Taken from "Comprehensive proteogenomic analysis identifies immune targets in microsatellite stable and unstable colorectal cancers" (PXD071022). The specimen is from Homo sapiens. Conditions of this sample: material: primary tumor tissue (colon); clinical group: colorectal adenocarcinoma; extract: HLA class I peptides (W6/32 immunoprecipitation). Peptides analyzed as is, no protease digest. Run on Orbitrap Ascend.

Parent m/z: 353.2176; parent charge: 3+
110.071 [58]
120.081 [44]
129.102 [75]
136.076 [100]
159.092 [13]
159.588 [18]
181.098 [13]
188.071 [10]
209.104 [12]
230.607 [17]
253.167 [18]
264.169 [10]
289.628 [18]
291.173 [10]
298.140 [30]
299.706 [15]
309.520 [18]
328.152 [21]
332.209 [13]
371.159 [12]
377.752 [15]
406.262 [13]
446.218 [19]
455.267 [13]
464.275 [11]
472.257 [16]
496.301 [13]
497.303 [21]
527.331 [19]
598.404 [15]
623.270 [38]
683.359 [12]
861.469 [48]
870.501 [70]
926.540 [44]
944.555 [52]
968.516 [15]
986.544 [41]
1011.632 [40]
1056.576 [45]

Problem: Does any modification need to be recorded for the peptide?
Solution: No, none to report.

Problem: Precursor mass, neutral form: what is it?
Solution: Using (m/z − 1.00728) × 3, the mass is 1056.631 Da.

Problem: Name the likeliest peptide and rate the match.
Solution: IRKEVKGDL
Posterior probability: 99%
Also possible: none close

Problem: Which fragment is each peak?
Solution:
  253.167 b2-NH3
  264.169 b4++
  377.752 b6++
  406.262 b7++
  527.331 b4
  926.540 b8
  944.555 y8

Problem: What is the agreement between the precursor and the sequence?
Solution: Calculated m/z 353.2170 implies an error of +1.7 ppm.

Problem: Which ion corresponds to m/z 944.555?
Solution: m/z: 944.555 | Ion: y8 | Description: the last 8 residues (RKEVKGDL), charge 1+

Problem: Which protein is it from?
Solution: Annexin A2 (ANXA2, P07355), residues 244 to 252; it is shared, with other genes numbering 1.